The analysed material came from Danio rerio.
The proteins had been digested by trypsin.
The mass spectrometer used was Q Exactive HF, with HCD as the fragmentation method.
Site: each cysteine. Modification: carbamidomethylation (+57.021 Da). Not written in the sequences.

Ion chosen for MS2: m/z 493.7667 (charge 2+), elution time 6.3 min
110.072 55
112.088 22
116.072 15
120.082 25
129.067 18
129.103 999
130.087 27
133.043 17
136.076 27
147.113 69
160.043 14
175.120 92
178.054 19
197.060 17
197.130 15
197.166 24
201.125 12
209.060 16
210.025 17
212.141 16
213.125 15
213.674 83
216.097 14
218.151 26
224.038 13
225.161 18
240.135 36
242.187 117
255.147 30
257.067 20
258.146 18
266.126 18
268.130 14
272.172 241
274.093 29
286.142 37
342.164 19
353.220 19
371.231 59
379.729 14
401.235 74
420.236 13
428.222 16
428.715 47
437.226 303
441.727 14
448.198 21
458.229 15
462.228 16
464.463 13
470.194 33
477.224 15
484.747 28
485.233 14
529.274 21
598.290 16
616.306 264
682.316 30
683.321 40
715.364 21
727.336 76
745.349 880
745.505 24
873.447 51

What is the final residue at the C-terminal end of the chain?
The residue is arginine (R).

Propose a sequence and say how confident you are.
#1 LKESQEPR: 99%

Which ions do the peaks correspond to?
112.088 = immonium R-NH3; 175.120 = y_1; 216.097 = int(SQ); 225.161 = b_2-NH3; 240.135 = int(KE-H2O); 242.187 = b_2; 255.147 = y_2-NH3; 258.146 = int(KE); 272.172 = y_2; 353.220 = b_3-H2O; 371.231 = b_3; 428.222 = y_7-H2O++; 428.715 = y_7-NH3++; 437.226 = y_7++; 529.274 = y_4; 598.290 = y_5-H2O; 616.306 = y_5; 715.364 = b_6; 727.336 = y_6-H2O; 745.349 = y_6; 873.447 = y_7

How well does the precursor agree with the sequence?
Using the theoretical m/z of 493.7669, one obtains an error of -0.4 ppm.

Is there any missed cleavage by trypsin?
Cleavage did not occur after K2; the total is 1.